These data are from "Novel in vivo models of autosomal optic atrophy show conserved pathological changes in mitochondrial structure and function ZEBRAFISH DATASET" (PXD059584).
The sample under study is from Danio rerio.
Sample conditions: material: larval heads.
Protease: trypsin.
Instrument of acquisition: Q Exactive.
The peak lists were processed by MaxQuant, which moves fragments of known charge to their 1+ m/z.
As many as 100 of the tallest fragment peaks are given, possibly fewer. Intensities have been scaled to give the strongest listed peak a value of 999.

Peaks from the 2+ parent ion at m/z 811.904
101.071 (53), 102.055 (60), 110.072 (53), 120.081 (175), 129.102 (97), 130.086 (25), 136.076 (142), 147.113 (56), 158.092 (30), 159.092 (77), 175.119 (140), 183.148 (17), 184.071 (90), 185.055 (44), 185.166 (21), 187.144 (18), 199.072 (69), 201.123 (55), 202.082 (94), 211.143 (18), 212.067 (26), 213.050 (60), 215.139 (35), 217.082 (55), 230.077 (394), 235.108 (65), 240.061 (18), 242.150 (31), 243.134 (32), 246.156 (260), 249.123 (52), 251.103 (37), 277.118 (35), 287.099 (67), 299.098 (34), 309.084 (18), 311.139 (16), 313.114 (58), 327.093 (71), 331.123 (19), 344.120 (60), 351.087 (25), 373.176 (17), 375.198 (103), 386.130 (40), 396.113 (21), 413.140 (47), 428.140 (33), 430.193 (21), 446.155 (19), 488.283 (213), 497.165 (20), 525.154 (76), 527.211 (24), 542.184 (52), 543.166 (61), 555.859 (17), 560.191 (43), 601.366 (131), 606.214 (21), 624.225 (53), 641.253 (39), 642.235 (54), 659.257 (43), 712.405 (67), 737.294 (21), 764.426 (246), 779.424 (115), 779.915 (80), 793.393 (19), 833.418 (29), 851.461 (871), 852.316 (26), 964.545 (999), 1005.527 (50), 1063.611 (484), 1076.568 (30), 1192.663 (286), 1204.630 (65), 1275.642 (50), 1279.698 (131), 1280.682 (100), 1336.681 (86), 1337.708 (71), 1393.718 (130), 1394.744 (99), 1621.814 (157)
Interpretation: NDGGSEVISYILEAR (confidence 99%)
Mods: none; Elemental formula: C69H111N19O26; Intensity explained: 69%; Source protein: Titin isoform X1 (ttn.1, A0AC58GHJ4); Residues: 11021-11035
Identified fragments: 964.545 (y8+), 851.461 (y7+), 1063.611 (y9+), 230.077 (b2+), 1192.663 (y10+), 246.156 (y2+), 764.426 (y6+), 488.283 (y4+), 136.076 (immonium Y), 175.119 (y1+), 1279.698 (y11+), 601.366 (y5+), 1393.718 (y13+), 375.198 (y3+), 202.082 (a2+), 327.093 (b4-NH3+), 199.072 (internal-SE-H2O), 287.099 (b3+), 543.166 (b6-NH3+), 102.055 (immonium E), 213.050 (b2-NH3+), 344.120 (b4+), 217.082 (internal-SE), 201.123 (internal-IS), 642.235 (b7-NH3+), 542.184 (b6-H2O+), 413.140 (b5-H2O+), 560.191 (b6+), 659.257 (b7+), 641.253 (b7-H2O+), 251.103 (internal-SY), 215.139 (internal-LE-CO), 243.134 (internal-LE), 158.092 (y1-NH3+), 212.067 (b2-H2O+), 331.123 (internal-GGSE)